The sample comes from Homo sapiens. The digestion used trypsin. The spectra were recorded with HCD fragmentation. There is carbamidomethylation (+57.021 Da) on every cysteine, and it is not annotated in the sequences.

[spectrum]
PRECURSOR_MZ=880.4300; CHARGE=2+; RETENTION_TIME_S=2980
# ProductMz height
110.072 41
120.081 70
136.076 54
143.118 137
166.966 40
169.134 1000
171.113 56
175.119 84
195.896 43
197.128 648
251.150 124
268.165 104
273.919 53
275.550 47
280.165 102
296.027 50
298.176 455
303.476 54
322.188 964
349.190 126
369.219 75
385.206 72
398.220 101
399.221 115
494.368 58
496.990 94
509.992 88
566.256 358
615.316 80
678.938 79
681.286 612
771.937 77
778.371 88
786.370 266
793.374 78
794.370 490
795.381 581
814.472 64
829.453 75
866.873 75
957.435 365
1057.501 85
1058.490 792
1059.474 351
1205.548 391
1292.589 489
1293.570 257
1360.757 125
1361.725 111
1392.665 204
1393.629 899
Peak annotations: y_1 = 175.119; y_2 = 322.188; y_4 = 566.256; y_5 = 681.286; y_6 = 794.370; y_7 = 957.435; y_8 = 1058.490; y_9 = 1205.548; y_10 = 1292.589; y_11 = 1393.629; y_13^2+ = 795.381; b_2 = 171.113; b_3 = 268.165; y_13-H2O^2+ = 786.370; a_2 = 143.118; internal VP-CO = 169.134; internal VP = 197.128; internal PVT-H2O = 280.165; internal PVT = 298.176; internal PVTS = 385.206; imm(F) = 120.081; imm(Y) = 136.076
Candidate: AVPVTSFTYIN(+0.98)EDFR
Est. probability: 99%
PTMs: deamidation on N11; Theoretical neutral mass: 1758.8465 Da; Precursor mass error: -0.6 ppm; Intensity explained: 76%; Bond coverage: 12 of 14; From protein: Leucine zipper putative tumor suppressor 2 (LZTS2, Q9BRK4); Residues: 82-96; Observed mass: 1758.845 Da